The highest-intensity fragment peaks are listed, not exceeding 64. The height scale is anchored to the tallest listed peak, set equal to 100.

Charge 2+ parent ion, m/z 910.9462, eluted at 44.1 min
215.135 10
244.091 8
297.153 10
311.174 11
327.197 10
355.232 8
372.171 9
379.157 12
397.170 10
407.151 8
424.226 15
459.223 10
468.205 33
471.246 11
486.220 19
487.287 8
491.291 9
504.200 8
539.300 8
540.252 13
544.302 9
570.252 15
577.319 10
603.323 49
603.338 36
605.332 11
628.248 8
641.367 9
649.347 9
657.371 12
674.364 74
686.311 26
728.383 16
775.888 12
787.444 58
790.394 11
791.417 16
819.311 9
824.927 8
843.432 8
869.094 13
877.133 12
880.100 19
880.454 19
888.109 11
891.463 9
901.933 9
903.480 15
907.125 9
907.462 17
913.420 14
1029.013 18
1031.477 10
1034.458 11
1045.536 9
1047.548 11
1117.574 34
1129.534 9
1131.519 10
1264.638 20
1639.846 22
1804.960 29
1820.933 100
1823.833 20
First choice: ELGDAAFGSWIAPAM(ox)LR
Match probability: 90%
Calculated monoisotopic mass: 1819.8927 Da
Explained intensity: 34%
Measured neutral mass: 1819.878 Da
Order taken from the database: E1-A5, G8-W10, P13-R17
Identified fragments:
ion	m/z
a2	215.135
internal GDA	244.091
b4-H2O	397.170
b5-H2O	468.205
b5	486.220
y5	603.323
y6	674.364
b7-H2O	686.311
y7	787.444
prec-H2O++	901.933
b10	1034.458
y10	1117.574
b11-H2O	1129.534
y11	1264.638

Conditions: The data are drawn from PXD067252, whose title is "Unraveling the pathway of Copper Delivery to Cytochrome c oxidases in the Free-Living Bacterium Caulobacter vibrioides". organism=Caulobacter vibrioides NA1000. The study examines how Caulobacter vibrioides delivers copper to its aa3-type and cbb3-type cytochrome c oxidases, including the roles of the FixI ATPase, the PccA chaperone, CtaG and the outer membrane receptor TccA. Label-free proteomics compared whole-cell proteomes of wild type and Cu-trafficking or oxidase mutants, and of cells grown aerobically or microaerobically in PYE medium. Cleavage enzyme: trypsin. Source instrument: timsTOF Pro.